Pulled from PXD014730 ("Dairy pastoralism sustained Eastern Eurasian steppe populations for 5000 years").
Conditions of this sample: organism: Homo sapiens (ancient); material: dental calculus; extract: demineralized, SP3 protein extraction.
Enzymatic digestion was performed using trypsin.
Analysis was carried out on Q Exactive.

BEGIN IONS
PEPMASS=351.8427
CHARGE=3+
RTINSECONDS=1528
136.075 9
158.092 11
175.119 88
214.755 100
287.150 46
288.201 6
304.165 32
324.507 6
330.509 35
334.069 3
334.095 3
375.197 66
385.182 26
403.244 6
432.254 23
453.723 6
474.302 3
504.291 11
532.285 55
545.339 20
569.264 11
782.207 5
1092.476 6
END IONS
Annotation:
y1 +R 175.119
y3 +AE 375.197
y7++ 453.723
b3 +FRV 403.244
b4 +E 532.285
y1-NH3 158.092
b2-NH3 287.150
a4 504.291
prec-CH4SO+++ 330.509
Suggested sequence: FRVEM[+15.9949]AER [high, 99%]
Calculated monoisotopic mass: 1052.5073 Da
Intensity explained: 56%
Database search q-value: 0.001
Residues whose order the peaks leave open: R2-V3, A6-E7